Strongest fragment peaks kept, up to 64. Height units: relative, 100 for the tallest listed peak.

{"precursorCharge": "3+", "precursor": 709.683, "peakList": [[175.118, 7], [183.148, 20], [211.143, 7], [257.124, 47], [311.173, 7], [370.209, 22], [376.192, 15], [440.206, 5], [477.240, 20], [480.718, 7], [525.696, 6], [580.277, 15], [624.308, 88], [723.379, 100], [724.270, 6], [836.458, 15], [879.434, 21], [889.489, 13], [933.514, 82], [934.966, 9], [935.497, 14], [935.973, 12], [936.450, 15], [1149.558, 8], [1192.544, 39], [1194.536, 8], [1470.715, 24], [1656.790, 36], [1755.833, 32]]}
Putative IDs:
1. GAQLVADGLETDPIVFTSNR + an aluminium ion in place of three protons (+23.958 Da) (site open) (40%)
Measured neutral mass: 2126.027 Da
Ions assigned: 175.118 = y1, 183.148 = internal PI-28, 211.143 = internal PI, 257.124 = b3, 370.209 = b4, 376.192 = y3, 477.240 = y4, 624.308 = y5, 723.379 = y6, 836.458 = y7, 933.514 = y8, 935.973 = y17^2, 1194.536 = b12

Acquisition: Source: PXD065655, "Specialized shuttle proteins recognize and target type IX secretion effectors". In terms of species, the sample is from Flavobacterium johnsoniae. Recorded for this sample: strain: CJ1827 (streptomycin-resistant derivative of ATCC 17061); material: cell lysate; medium: Casitone Yeast Extract (CYE); extract: anti-GFP co-immunoprecipitation after DSSO cross-linking. Proteolytic enzyme: trypsin. Analysis was carried out on Q Exactive Plus. Processing: isotope clusters collapsed and converted to charge 1; other peaks left as measured.